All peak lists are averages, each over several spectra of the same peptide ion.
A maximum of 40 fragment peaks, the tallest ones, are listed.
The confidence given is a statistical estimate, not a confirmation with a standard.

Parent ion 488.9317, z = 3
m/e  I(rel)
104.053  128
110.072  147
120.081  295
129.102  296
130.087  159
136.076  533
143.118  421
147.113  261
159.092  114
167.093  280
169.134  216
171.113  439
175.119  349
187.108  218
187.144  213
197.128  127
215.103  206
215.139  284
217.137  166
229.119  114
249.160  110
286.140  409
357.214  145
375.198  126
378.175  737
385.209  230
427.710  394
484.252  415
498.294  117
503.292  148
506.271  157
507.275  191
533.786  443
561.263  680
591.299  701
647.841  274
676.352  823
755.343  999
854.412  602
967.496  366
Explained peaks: y(1) +R at 175.12, y(3) +AE at 375.20, y(5) +GE at 561.26, y(6) +H[+57.0215] at 755.34, y(6)(2+) at 378.18, y(7) +V at 854.41, y(7)(2+) at 427.71, y(8) +L at 967.50, y(8)(2+) at 484.25, y(9)(2+) +V at 533.79, y(10)(2+) +D at 591.30, y(11)(2+) +L at 647.84, y(12)(2+) +G at 676.35, b(2) +LG at 171.11, b(5) +LDV at 498.29, a(2) at 143.12, int. DV-28 at 187.11, int. DV at 215.10, int. LD at 229.12, int. GLD at 286.14, int. GLDV at 385.21, imm. H at 110.07
Potential peptides:
1. LGLDVLVH[+57.0215]GEAER | 98%
Explained intensity: 71%; Protein match: 5-methyltetrahydropteroyltriglutamate--homocysteine methyltransferase (metE, P25665); Location: 475-487; Species: Escherichia coli

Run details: Species: Escherichia coli. Tandem mass spectra were obtained by HCD.